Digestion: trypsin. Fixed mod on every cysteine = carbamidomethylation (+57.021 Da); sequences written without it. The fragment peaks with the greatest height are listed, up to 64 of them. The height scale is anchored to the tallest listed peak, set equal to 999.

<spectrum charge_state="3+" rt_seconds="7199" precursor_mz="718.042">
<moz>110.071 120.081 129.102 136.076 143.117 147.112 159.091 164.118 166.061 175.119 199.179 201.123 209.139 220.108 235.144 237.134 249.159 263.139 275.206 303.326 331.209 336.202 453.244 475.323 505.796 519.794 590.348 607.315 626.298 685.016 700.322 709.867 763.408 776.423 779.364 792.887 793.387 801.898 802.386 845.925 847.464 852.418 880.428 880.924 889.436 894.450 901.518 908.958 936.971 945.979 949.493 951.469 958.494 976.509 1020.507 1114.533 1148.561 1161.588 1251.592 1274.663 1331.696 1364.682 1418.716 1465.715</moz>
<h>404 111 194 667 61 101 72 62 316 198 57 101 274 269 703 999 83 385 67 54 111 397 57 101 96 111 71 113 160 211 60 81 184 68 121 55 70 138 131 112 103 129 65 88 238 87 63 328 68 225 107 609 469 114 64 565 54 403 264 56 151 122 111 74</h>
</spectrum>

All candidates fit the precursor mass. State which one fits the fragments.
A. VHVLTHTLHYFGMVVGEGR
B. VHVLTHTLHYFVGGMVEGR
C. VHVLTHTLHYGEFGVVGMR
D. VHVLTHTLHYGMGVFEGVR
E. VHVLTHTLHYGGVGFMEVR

D
Matched b and y ions stand at 15 for A, 15 for B, 17 for C, 19 for D and 16 for E.

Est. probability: 99%
Fragment assignments: 110.071 = H immonium; 120.081 = F immonium; 136.076 = Y immonium; 175.119 = y1; 209.139 = a2; 237.134 = b2; 331.209 = y3; 336.202 = b3; 453.244 = int. LTHT; 519.794 = b9 2+; 607.315 = y5; 626.298 = y11 2+; 685.016 = y18 3+; 763.408 = y7; 792.887 = y14-H2O 2+; 793.387 = y14-NH3 2+; 801.898 = y14 2+; 852.418 = y15 2+; 894.450 = y8; 901.518 = b8; 908.958 = y16 2+; 949.493 = y17-H2O 2+; 951.469 = y9; 958.494 = y17 2+; 1114.533 = y10; 1251.592 = y11; 1364.682 = y12; 1465.715 = y13